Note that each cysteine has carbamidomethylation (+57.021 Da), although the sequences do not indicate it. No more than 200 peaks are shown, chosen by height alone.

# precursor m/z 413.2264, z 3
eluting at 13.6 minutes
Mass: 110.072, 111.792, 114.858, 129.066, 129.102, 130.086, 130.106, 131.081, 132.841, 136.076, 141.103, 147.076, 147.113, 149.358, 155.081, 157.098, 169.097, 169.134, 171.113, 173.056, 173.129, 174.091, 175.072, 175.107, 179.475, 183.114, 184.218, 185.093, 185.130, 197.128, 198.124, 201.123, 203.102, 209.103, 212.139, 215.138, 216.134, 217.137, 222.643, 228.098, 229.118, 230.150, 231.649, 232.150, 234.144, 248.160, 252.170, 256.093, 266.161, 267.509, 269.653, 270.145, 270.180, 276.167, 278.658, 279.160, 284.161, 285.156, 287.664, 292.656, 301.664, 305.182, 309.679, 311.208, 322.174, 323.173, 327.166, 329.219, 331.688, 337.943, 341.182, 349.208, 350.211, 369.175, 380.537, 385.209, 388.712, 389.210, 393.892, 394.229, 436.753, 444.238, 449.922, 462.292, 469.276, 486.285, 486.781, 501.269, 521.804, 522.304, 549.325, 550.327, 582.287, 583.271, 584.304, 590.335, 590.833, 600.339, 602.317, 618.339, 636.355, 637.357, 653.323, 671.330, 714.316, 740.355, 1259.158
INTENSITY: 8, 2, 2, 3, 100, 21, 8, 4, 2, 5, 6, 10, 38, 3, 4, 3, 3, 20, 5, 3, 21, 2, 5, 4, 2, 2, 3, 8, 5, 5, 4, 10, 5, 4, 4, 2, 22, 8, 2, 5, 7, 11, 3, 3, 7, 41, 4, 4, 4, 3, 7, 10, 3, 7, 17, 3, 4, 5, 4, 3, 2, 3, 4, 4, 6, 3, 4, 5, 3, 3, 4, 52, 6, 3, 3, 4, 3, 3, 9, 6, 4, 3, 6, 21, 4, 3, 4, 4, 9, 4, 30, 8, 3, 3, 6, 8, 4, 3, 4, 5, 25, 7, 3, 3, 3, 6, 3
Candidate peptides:
  SKLDGTSSLTTK	99%
PTMs: none
Molecular formula: C51H92N14O21
Error: +1.0 ppm
Intensity explained: 64%
Neutral mass: 1236.657 Da
Order taken from the database: S1-K2, D4-G5
Peak assignments:
129.102	y1-H2O
130.086	y1-NH3
130.106	y1-H2O 13C
147.076	SS-CO internal
147.113	y1
173.056	DG internal
173.129	SL-CO internal
175.072	SS internal
175.107	y3++
183.114	SL-H2O internal
185.093	TT-H2O internal
197.128	LT-H2O internal
198.124	b2-H2O
201.123	SL internal
203.102	TT internal
215.138	LT internal
216.134	b2
217.137	b2 13C
222.643	y4-H2O++
229.118	LD internal
230.150	y2-H2O
231.649	y4++
248.160	y2
266.161	y5-H2O++
292.656	b6-H2O++
301.664	b6++
309.679	y6-H2O++
311.208	b3-H2O
329.219	b3
349.208	y3
350.211	y3 13C
388.712	y8-H2O++
462.292	y4
501.269	b5
549.325	y5
550.327	y5 13C
584.304	b6-H2O
602.317	b6
618.339	y6-H2O
636.355	y6
637.357	y6 13C
671.330	b7-H2O

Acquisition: The sample derives from Salmo salar. Recorded for this sample: material: blood serum. Proteolysis: trypsin. The peptide ions were fragmented by HCD; the mass spectrometer was Q Exactive.